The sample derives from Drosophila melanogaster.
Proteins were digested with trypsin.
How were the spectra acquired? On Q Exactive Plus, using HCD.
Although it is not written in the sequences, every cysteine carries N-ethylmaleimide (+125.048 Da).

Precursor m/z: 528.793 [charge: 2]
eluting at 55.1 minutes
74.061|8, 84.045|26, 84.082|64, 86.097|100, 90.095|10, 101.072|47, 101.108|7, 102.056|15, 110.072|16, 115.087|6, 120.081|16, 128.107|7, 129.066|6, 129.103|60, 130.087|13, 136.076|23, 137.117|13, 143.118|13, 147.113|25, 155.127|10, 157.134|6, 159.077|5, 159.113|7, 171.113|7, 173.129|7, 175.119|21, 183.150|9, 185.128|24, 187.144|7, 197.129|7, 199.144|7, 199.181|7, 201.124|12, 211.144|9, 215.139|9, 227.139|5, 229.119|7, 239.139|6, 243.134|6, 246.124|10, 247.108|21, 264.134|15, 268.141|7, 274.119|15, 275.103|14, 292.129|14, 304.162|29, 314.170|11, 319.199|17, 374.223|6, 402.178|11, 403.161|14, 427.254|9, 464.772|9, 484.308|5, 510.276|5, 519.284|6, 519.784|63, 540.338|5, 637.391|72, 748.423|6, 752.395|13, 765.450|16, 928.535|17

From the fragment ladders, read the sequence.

The neutral mass is 1055.571 Da for the 2+ precursor at m/z 528.793.

In the y series, reading runs from the C-terminus and begins at water plus a proton (19.018):
y1 185.128: +166.110 = R(+10.01)
y2 314.170: +129.042 = E
y3 427.254: +113.084 = L/I
y4 540.338: +113.084 = L/I
y5 637.391: +97.053 = P
y6 765.450: +128.059 = Q
The gap from the last y ion to the whole peptide (MH+) is 291.13, which corresponds to possibly Q + Y (order not shown)

Result: (291.13 Da)QPLLER[Label:13C(6)15N(4)], incomplete where a mass is shown. Read L as L or I.

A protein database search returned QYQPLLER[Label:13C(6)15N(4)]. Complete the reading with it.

- QY: calculated 291.122, observed 291.13
Whole peptide: calculated 1055.564 Da, measured 1055.571.

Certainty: near certain
Identified fragments: 84.045 (immonium E-18) | 86.097 (immonium L/I) | 101.072 (a1) | 102.056 (immonium E) | 136.076 (immonium Y) | 183.150 (internal-PL-28) | 185.128 (y1) | 211.144 (internal-PL) | 215.139 (internal-LE-28) | 243.134 (internal-LE) | 264.134 (a2) | 274.119 (b2-18) | 275.103 (b2-17) | 292.129 (b2) | 314.170 (y2) | 319.199 (y5^2) | 374.223 (y6-18^2) | 402.178 (b3-18) | 403.161 (b3-17) | 427.254 (y3) | 519.784 (p-18^2) | 540.338 (y4) | 637.391 (y5) | 748.423 (y6-17) | 765.450 (y6)